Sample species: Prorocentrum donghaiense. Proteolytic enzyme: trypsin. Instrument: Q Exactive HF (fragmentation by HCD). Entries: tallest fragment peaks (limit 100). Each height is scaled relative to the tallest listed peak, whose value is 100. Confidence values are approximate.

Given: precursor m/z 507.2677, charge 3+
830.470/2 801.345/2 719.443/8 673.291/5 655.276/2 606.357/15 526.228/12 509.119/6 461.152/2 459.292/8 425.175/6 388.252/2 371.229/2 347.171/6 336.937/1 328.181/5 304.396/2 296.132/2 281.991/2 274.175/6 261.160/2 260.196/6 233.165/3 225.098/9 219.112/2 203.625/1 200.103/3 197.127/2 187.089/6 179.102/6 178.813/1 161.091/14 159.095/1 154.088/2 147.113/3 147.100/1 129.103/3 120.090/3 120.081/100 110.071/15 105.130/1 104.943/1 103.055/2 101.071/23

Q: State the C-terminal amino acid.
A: Lysine [K].

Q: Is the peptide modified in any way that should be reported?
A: No modifications to list.

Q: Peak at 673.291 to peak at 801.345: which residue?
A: The match is glutamine (Q): gap 128.054, residue mass 128.059.

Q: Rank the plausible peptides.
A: HSAETFQLFAQLK 99%

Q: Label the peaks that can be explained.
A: 120.081 imm(F), 101.071 imm(Q), 606.357 y5, 110.071 imm(H), 526.228 b5, 225.098 b2, 459.292 y4, 719.443 y6, 425.175 b4, 347.171 internal-FAQ, 260.196 y2, 673.291 b6, 147.113 y1, 200.103 internal-AQ, 129.103 y1-H2O, 233.165 internal-LF-CO, 655.276 b6-H2O, 801.345 b7, 830.470 y7-NH3, 296.132 b3, 261.160 internal-LF, 371.229 y3-NH3, 219.112 internal-FA, 388.252 y3

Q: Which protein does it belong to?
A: Uncharacterized protein (PCOR1329_LOCUS82140, A0ABN9Y3C0, Prorocentrum cordatum), residues 394 to 406.

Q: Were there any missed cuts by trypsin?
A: No site was missed.